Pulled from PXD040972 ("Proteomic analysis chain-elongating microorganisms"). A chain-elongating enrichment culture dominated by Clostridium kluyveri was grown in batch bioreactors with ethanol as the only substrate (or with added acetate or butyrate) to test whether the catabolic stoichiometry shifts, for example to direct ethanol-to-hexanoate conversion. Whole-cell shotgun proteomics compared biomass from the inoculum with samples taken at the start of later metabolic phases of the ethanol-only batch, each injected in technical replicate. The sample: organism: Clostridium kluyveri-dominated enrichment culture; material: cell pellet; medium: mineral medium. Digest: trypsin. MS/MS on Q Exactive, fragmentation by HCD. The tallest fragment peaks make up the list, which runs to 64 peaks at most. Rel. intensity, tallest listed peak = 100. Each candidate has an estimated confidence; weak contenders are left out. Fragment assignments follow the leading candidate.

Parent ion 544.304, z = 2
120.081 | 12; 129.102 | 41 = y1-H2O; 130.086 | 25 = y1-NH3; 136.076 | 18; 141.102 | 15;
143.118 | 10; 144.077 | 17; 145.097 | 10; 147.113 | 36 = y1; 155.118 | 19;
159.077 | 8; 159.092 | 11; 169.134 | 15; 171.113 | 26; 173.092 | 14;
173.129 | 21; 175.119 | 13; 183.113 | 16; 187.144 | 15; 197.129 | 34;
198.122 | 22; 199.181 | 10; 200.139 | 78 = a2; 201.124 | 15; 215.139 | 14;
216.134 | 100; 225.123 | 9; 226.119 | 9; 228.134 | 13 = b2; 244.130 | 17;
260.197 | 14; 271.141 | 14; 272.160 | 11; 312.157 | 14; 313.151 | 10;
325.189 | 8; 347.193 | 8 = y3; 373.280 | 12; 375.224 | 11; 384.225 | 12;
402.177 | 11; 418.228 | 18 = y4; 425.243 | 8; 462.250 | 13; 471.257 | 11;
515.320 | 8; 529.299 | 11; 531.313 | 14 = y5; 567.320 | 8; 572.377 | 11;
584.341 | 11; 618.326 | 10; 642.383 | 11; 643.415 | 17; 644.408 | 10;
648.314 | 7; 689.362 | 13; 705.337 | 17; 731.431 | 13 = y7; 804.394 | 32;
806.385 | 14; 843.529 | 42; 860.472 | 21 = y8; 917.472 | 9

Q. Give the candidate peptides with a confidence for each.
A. {"NIESIIAAEK": 0.99}

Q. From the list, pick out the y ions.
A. y1, y3, y4, y5, y7 and y8.

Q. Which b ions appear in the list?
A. b2.